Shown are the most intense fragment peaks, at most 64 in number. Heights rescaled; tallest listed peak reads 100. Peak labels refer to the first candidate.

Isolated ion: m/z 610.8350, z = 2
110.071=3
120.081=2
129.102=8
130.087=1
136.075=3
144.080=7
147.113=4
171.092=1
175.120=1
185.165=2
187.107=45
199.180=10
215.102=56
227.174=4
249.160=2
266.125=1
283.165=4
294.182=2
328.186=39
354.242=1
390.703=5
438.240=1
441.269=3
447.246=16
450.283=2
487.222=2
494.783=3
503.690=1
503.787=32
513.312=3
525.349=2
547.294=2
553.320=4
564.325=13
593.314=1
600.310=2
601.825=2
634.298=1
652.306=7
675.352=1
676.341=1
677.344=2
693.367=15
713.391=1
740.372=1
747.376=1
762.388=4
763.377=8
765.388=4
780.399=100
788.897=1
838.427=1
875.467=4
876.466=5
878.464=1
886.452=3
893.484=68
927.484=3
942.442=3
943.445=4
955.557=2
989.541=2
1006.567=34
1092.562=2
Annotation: imm F 120.081, y1-H2O 129.102, y1-NH3 130.087, y1 147.113, a2 187.107, int LL-CO 199.180, b2 215.102, int LL 227.174, y2 294.182, b3 328.186, y6(2+) 390.703, y7-H2O(2+) 438.240, b4 441.269, y7(2+) 447.246, y3 450.283, int SENR 487.222, y8-H2O(2+) 494.783, y8(2+) 503.787, y4-NH3 547.294, y9(2+) 553.320, y4 564.325, prec-H2O(2+) 601.825, y5-H2O 675.352, y5-NH3 676.341, y5 693.367, y6-H2O 762.388, y6-NH3 763.377, y6 780.399, y7-H2O 875.467, y7 893.484, b8 927.484, y8-NH3 989.541, y8 1006.567
Likeliest peptide: DVLLSENRFK
Conf.: very high
Not ruled out: none
Mods: none
Molecular formula: C54H89N15O17
Precursor error: -0.5 ppm
Intensity explained: 87%
Backbone bonds with an ion: 9 of 9
Protein match: Pyruvate flavodoxin/ferredoxin oxidoreductase domain protein (Amuc_0799, B2UQ98)
Location: 1142-1151
Organism: Akkermansia muciniphila
Residues whose order the peaks leave open: none

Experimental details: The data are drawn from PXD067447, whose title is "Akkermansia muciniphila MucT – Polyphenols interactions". The sample was sourced from Akkermansia muciniphila ATCC BAA-835. Conditions of this sample: strain: MucT (ATCC BAA-835); material: cells; medium: basal medium; treatment: vehicle control; time: 21 h. Proteolysis: trypsin. Fragmentation by HCD; spectra measured on Orbitrap Exploris 480.